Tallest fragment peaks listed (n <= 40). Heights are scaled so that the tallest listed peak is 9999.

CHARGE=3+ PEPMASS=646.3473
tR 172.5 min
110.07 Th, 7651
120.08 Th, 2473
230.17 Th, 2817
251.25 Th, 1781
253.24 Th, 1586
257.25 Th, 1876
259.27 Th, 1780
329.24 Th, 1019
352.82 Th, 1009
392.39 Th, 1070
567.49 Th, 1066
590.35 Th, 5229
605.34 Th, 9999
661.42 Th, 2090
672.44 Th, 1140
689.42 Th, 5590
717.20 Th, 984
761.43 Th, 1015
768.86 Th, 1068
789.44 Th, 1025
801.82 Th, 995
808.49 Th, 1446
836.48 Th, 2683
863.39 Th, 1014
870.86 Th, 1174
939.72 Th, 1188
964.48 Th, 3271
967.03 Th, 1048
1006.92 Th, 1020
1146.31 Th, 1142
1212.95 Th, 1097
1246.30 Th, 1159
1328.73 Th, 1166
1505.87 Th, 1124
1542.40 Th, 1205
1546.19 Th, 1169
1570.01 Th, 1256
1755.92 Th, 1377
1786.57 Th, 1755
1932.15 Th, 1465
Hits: {"[+229.1629]-VFNVFHPFDPVAYR": "probable"}
Matched intensity: 55%
Backbone bonds with an ion: 6 of 13
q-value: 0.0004
Protein's organism: Mytilus galloprovincialis
Order not shown by the fragments: F2-N3, P7-D9, P10-R14
Fragment assignments:
y5 605.34
imm(H) 110.07
b4 689.42
b3 590.35
y8 964.48
cleaved tag 230.17
b5 836.48
imm(F) 120.08
a4 661.42
a5 808.49
b1 329.24

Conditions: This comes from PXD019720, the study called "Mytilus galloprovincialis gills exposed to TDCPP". Source organism: Mytilus galloprovincialis. Sample conditions: run type: fraction series; material: gills; mixed conditions: control, solvent control (acetone) and TDCPP 10 µg/L at 7 and 28 days; extract: high pH reversed-phase peptide fraction; fraction: fraction 8. For digestion, trypsin was used. Recorded on LTQ Orbitrap Elite.